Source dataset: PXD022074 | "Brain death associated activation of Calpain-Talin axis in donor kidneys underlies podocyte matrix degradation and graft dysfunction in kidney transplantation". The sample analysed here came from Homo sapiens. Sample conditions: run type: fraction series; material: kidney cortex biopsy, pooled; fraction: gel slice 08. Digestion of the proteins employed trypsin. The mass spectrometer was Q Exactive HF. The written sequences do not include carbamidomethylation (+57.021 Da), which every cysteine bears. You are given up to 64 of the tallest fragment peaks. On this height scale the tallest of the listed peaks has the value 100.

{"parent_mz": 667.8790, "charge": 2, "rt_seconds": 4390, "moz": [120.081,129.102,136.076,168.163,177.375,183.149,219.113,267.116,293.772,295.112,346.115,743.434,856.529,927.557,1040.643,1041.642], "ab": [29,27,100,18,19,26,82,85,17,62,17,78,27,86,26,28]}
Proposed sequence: YMLAIVQDILR (prob. 90%)
PTMs: none
Formula: C61H103N15O16S
Precursor error: +0.5 ppm
Matched intensity: 67%
Bond coverage: 4 of 10
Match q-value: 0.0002
Protein match: Microsomal triglyceride transfer protein large subunit (MTTP, P55157)
Location: 574-584
Protein's organism: Homo sapiens
Order taken from the database: Y1-M2, V6-R11
Annotation: y6 at 743.434, y7 at 856.529, y8 at 927.557, y9 at 1040.643, b2 at 295.112, a2 at 267.116, Y immonium at 136.076, y9 isotope at 1041.642